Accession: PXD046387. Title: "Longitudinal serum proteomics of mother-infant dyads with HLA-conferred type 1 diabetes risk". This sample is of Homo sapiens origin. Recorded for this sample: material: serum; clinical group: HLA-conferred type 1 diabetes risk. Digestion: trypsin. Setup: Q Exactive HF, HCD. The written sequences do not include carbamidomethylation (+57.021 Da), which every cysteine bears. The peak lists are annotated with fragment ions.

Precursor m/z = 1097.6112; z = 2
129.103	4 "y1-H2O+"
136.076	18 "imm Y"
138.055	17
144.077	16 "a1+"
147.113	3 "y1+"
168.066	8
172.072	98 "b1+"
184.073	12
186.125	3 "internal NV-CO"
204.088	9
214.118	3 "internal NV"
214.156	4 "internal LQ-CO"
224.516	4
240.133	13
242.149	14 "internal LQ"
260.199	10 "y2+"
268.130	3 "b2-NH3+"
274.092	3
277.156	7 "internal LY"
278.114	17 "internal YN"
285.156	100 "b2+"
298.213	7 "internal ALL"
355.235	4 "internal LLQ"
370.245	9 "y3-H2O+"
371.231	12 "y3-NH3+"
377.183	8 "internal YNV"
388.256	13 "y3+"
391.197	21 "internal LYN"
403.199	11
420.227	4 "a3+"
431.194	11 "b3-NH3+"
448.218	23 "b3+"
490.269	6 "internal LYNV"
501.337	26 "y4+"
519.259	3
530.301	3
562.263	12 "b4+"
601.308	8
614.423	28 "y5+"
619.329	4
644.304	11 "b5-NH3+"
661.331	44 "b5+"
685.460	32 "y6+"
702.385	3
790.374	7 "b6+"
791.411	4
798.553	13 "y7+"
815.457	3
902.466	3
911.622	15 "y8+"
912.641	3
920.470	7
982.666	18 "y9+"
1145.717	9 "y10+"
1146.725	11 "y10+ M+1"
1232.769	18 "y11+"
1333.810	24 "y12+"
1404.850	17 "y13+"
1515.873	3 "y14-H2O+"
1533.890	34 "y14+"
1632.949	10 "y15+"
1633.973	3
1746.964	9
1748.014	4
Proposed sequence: [Carbamyl]-QLYNVEATSYALLALLQLK - 0.90
PTMs: carbamylation on the N-terminus; Chemical formula: C101H164N24O30; Error: +1.5 ppm; Explained intensity: 85%; Bonds covered: 18 of 18; Species: Homo sapiens; Residues whose order the peaks leave open: none